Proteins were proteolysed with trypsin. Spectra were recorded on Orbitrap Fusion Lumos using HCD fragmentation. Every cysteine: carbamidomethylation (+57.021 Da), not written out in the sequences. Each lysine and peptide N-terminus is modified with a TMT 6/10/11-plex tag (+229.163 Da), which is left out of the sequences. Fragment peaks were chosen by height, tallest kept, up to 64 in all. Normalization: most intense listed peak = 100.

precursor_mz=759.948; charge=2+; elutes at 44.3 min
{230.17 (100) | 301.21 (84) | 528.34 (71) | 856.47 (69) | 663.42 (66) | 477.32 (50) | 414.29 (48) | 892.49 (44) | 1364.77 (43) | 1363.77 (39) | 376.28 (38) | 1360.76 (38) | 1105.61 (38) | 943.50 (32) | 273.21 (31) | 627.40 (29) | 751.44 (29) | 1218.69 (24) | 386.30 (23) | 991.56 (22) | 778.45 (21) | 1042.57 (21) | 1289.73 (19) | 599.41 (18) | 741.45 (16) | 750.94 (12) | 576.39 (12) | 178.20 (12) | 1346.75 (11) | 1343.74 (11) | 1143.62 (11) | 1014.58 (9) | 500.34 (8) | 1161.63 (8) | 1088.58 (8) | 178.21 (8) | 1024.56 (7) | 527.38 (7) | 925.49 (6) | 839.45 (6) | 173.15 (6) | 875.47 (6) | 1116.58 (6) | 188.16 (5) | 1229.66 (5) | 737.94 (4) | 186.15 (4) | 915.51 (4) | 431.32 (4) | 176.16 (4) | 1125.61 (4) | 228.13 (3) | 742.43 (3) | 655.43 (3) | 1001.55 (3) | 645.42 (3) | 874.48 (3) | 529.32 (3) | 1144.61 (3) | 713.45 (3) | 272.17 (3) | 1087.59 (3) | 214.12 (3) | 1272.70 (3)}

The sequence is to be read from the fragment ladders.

The 2+ precursor ion, m/z 759.948, has neutral mass 1517.881 Da.

y series, C-terminal residue first, counted from water plus a proton (19.018):
y1 376.28: +357.26 = K(+229.16)
y2 477.32: +101.04 = T
y3 576.39: +99.07 = V
y4 663.42: +87.03 = S
y5 778.45: +115.03 = D
y6 892.49: +114.04 = N
y7 991.56: +99.07 = V
y8 1105.61: +114.05 = N
y9 1218.69: +113.08 = L/I
Delta mass, final y ion to intact peptide (MH+): 300.20 = A with the terminal +229.16

With a proton (1.007) as the starting point, the b ladder from the N-terminus reads:
b1 301.21: +300.20 = A with the terminal +229.16
b2 414.29: +113.08 = L/I
b3 528.34: +114.05 = N
b4 627.40: +99.06 = V
b5 741.45: +114.05 = N
b6 856.47: +115.02 = D
b7 943.50: +87.03 = S
b8 1042.57: +99.07 = V
b9 1143.62: +101.05 = T
What remains between the final b ion and the whole peptide (MH+, less water)? 357.26 = K(+229.16)

Matched to AINVNDSVTK, 1517.882 Da calc. The mass differences alone cannot distinguish L from I.

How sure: 0.99
Fragment matches: 214.12 [NV internal]; 228.13 [IN internal]; 230.17 [intact tag]; 273.21 [a1]; 301.21 [b1]; 376.28 [y1]; 386.30 [a2]; 414.29 [b2]; 477.32 [y2]; 500.34 [a3]; 528.34 [b3]; 576.39 [y3]; 599.41 [a4]; 627.40 [b4]; 645.42 [y4-H2O]; 663.42 [y4]; 713.45 [a5]; 741.45 [b5]; 750.94 [prec-H2O^2+]; 751.44 [prec-NH3^2+]; 778.45 [y5]; 839.45 [b6-NH3]; 856.47 [b6]; 874.48 [y6-H2O]; 875.47 [y6-NH3]; 892.49 [y6]; 915.51 [a7]; 925.49 [b7-H2O]; 943.50 [b7]; 991.56 [y7]; 1014.58 [a8]; 1024.56 [b8-H2O]; 1042.57 [b8]; 1087.59 [y8-H2O]; 1088.58 [y8-NH3]; 1105.61 [y8]; 1125.61 [b9-H2O]; 1143.62 [b9]; 1218.69 [y9]